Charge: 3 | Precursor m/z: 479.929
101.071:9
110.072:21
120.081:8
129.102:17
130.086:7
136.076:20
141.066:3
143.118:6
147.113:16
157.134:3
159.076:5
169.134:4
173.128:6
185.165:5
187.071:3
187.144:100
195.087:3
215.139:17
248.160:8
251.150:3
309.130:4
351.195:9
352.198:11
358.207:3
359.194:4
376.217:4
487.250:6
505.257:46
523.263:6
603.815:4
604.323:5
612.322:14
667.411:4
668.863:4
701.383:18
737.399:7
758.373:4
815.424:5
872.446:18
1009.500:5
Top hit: TLTLHGNPVEQTK
Chance of being right: 0.99
Matched intensity: 84% | Source protein: Leucine-rich repeat-containing protein 51 (100122582, A0A7M7G7C9) | Residues: 140-152 | Observed mass: 1436.765 Da
Peaks accounted for:
ion	m/z
imm(Q)	101.071
imm(H)	110.072
y1-H2O	129.102
y1-NH3	130.086
y1	147.113
a2	187.144
internal HG	195.087
b2	215.139
y2	248.160
internal LH	251.150
internal HGN	309.130
y6++	351.195
internal TLH	352.198
y3-H2O	358.207
y3-NH3	359.194
y3	376.217
y4-H2O	487.250
y4	505.257
b10-NH3++	523.263
y11-NH3++	603.815
y5	604.323
y11++	612.322
y12++	668.863
y6	701.383
b7	737.399
y7	815.424
y8	872.446
y9	1009.500

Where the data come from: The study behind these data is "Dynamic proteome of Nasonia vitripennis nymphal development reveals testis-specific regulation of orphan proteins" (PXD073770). Sample origin: Nasonia vitripennis. The protein sample was treated with trypsin for digestion. Data acquired on Q Exactive HF.